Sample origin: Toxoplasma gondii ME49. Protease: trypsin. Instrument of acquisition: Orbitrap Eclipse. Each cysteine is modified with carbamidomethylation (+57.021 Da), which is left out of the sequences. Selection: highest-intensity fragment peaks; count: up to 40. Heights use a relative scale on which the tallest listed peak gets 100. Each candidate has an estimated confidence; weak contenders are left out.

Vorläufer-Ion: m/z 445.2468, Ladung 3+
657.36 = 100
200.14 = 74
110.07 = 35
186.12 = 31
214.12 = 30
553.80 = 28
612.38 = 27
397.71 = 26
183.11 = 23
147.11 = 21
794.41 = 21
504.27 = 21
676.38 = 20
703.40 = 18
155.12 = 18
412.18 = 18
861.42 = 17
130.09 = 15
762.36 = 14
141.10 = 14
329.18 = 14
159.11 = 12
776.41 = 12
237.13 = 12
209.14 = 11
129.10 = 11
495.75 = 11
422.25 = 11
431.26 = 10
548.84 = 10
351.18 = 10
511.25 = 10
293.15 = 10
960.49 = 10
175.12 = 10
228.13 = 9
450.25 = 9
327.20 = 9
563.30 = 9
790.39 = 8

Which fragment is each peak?
imm. H	110.07
y1-H2O+	129.10
y1-NH3+	130.09
y1+	147.11
y3++	159.11
int(VN-CO)	186.12
a2+	200.14
int(VH-CO)	209.14
int(VN)	214.12
b2+	228.13
int(VH)	237.13
b3+	327.20
y6++	329.18
int(NVH)	351.18
y7++	397.71
int(PENA)	412.18
y4+	431.26
int(VNVH)	450.25
y9-NH3++	495.75
y9++	504.27
int(PENAV)	511.25
y10++	553.80
y6+	657.36
y7-H2O+	776.41
y7+	794.41

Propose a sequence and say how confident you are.
* NLVNVHPENAVK 0.99

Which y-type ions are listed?
y1, y3, y4, y6, y7, y9 and y10.

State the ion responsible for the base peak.
The signal at m/z 657.36 corresponds to y6+, namely the last 6 residues (PENAVK), charge 1+.

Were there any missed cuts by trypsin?
No, none.